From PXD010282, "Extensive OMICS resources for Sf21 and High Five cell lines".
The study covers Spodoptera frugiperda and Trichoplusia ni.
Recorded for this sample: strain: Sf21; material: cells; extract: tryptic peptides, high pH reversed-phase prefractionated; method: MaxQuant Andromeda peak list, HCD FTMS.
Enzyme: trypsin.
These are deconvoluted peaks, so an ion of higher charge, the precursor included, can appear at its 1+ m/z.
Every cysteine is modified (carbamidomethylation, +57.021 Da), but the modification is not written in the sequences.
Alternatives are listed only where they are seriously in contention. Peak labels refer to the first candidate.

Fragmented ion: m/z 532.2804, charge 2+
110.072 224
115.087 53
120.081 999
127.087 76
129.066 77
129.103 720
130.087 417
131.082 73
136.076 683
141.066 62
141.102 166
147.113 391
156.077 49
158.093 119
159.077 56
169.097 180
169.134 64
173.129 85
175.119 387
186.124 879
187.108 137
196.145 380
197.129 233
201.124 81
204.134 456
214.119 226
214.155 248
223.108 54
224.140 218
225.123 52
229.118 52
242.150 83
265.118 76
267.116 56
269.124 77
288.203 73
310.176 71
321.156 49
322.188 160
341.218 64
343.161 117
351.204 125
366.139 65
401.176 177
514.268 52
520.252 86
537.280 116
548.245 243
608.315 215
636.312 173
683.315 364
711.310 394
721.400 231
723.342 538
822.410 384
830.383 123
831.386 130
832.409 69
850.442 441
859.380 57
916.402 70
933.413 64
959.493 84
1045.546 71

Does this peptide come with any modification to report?
No, none to report.

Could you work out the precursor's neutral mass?
A neutral mass of 1062.546 Da follows from (m/z − 1.00728) × 2.

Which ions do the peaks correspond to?
| m/z | ion |
|---|---|
| 175.119 | y1 |
| 537.280 | y4 |
| 608.315 | y5 |
| 721.400 | y6 |
| 850.442 | y7 |
| 214.119 | b2 |
| 343.161 | b3 |
| 158.093 | y1-NH3 |
| 321.156 | y2-NH3 |
| 520.252 | y4-NH3 |
| 186.124 | a2 |
| 136.076 | immonium Y |

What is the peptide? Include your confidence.
NVELAAQYR [good]
Likely also present: QLVSGQEFR, 2+, precursor 532.28. Ions: b2 242.150, y2 322.188, b3 341.218, y5 636.312, y6 723.342, y7 822.410